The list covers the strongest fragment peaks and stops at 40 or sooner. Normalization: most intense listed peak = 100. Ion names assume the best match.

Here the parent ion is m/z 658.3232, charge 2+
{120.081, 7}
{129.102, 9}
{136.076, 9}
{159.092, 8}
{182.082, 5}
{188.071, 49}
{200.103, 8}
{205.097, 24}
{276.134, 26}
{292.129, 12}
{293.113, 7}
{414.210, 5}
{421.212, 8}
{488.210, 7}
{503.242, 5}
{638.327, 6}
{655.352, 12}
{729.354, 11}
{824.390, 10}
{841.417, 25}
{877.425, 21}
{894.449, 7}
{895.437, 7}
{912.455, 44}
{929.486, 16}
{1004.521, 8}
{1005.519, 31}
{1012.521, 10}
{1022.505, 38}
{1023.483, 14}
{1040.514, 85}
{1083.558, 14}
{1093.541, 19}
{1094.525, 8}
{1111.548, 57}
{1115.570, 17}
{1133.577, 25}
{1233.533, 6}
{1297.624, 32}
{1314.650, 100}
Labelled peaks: b9 1040.51, b10 1111.55, b8 912.46, b9-H2O 1022.51, y2 276.13, b7 841.42, y1 205.10, b10-H2O 1093.54, b9-NH3 1023.48, a10 1083.56, b5 655.35, b7-NH3 824.39, a9 1012.52, b7 2+ 421.21, immonium W 159.09, int AQ 200.10, b10-NH3 1094.53, b8-H2O 894.45, b5-NH3 638.33, b3 414.21
What it could be:
#1 QERLQGEAQAW, probability 0.99
PTMs: none
Precursor mass error: +0.1 ppm
Backbone bonds with an ion: 6 of 10
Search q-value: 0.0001
Source protein: Protein Shroom1 (SHROOM1, Q2M3G4)
Protein positions: 669-679
Taxon: Homo sapiens
Neutral mass: 1314.632 Da

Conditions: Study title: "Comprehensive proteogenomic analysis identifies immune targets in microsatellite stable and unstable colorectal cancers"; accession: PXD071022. Source organism: Homo sapiens. Experimental condition: material: primary tumor tissue (sigmoid colon); clinical group: colon adenocarcinoma; extract: HLA class I peptides (W6/32 immunoprecipitation). There was no protease digestion in this experiment. Run on Orbitrap Ascend.